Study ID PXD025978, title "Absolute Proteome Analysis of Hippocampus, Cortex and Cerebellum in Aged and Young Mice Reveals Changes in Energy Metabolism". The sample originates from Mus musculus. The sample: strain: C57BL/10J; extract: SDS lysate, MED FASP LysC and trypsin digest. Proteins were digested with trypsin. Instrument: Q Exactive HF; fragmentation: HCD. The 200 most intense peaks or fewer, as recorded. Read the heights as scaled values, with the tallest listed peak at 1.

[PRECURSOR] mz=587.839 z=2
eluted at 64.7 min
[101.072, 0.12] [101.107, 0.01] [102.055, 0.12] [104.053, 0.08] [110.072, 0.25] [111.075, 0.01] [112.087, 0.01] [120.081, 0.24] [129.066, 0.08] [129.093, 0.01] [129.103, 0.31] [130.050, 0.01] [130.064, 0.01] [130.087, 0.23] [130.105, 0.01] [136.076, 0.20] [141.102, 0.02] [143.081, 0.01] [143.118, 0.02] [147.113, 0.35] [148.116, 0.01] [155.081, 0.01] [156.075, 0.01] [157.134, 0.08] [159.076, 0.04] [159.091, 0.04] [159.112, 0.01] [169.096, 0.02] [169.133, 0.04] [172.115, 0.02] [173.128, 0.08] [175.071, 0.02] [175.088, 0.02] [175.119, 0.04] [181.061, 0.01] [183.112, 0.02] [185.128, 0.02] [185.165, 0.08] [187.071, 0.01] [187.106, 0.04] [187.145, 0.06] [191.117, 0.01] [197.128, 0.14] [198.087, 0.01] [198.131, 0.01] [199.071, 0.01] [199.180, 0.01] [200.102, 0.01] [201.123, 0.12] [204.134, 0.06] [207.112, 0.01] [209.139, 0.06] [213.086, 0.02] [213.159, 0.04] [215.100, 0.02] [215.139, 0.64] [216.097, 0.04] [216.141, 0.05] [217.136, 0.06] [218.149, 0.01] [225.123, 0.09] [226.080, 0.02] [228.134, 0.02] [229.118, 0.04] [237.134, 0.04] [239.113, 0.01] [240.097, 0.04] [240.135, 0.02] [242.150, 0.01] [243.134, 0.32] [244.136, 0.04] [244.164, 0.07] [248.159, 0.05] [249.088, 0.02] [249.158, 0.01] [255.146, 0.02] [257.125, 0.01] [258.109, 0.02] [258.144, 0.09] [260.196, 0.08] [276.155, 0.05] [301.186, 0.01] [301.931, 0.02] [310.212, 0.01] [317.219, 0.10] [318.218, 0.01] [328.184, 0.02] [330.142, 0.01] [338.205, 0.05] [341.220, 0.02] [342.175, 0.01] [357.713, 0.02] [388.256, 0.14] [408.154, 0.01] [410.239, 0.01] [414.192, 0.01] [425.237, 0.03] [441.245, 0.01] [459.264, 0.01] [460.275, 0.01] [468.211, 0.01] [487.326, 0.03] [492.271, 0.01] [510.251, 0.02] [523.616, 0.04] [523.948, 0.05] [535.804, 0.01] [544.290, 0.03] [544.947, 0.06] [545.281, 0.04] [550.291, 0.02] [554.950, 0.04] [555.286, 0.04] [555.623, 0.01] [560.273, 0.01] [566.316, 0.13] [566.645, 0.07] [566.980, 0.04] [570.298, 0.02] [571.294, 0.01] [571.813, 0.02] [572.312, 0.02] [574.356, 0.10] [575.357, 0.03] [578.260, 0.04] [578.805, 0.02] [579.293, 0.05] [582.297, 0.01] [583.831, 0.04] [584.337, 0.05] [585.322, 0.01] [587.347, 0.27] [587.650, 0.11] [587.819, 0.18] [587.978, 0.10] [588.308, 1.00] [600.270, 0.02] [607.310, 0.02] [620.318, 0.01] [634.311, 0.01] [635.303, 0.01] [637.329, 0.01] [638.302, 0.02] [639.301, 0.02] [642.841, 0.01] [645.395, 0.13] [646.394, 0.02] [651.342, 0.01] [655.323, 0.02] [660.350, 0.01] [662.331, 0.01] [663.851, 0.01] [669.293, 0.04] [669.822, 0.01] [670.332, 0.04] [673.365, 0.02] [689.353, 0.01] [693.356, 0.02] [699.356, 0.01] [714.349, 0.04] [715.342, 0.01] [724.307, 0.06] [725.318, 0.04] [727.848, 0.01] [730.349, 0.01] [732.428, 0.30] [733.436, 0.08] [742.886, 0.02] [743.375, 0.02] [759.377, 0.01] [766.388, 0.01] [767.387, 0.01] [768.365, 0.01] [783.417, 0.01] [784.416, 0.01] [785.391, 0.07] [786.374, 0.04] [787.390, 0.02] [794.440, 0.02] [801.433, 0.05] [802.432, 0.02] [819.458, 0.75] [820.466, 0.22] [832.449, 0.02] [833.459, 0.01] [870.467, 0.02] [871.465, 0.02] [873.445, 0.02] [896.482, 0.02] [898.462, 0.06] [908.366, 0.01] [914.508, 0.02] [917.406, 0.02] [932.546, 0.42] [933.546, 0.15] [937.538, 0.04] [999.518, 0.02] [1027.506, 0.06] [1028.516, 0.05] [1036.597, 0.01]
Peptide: EIISSASVAGLK
Posterior probability: 0.99
Mods: none
Explained intensity: 47%
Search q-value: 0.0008
Protein match: Cullin-associated NEDD8-dissociated protein 1 (Cand1, Q6ZQ38)
Location: 915-926
Peak identities:
101.072	int(AG-CO)
101.107	imm. K
102.055	a1
129.066	int(AG)
129.103	y1-H2O
130.087	y1-NH3
147.113	y1
148.116	y1 13C
159.076	int(SA)
159.112	int(SV-CO)
169.096	int(SV-H2O)
173.128	int(IS-CO)
175.071	int(SS)
183.112	int(IS-H2O)
187.106	int(SV)
201.123	int(IS)
215.139	a2
216.141	a2 13C
225.123	b2-H2O
228.134	int(VAG)
240.135	int(ASV-H2O)
242.150	int(AGL)
243.134	b2
244.136	b2 13C
258.144	int(ASV)
260.196	y2
317.219	y3
338.205	b3-H2O
341.220	int(VAGL)
357.713	y8-H2O^2+
388.256	y4
425.237	b4-H2O
487.326	y5
574.356	y6
575.357	y6 13C
645.395	y7
646.394	y7 13C
732.428	y8
733.436	y8 13C
819.458	y9
820.466	y9 13C
932.546	y10
933.546	y10 13C